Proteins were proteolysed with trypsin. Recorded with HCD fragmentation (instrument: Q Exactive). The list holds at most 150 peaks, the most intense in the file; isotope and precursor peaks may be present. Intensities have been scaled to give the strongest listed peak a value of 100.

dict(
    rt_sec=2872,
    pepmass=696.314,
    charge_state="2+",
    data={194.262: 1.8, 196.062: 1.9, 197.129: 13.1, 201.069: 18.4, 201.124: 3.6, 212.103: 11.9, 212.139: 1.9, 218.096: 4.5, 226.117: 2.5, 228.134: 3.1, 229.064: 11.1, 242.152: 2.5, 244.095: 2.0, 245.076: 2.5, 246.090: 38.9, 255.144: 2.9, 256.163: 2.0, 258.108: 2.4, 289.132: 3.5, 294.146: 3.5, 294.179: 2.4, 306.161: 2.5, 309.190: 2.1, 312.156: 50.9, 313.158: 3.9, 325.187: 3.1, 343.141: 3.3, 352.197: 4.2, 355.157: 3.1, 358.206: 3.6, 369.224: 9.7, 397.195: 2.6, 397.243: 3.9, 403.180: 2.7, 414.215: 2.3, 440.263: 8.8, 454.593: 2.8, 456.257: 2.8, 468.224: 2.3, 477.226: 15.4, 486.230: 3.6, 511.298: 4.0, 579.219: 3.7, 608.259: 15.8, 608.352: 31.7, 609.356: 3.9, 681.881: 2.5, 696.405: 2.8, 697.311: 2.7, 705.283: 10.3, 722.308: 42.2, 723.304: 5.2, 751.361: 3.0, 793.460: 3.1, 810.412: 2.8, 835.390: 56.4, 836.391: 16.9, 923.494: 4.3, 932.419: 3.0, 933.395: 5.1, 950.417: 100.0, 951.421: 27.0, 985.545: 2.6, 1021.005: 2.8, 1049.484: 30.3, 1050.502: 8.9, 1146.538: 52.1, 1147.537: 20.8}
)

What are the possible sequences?
MNPVDINMGNMR
Reliability: 99%

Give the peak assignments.
internal PV = 197.129, internal NP = 212.103, a2 = 218.096, internal IN = 228.134, b2-NH3 = 229.064, b2 = 246.090, y2-NH3 = 289.132, y2 = 306.161, internal PVD = 312.156, internal PVD M+1 = 313.158, b3 = 343.141, y3-NH3 = 403.180, y4 = 477.226, y5 = 608.259, y6-NH3 = 705.283, y6 = 722.308, y7 = 835.390, y7 M+1 = 836.391, y8-NH3 = 933.395, y8 = 950.417, y8 M+1 = 951.421, y9 = 1049.484, y10 = 1146.538, y10 M+1 = 1147.537

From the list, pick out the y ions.
y2, y4, y5, y6, y7, y8, y9 and y10.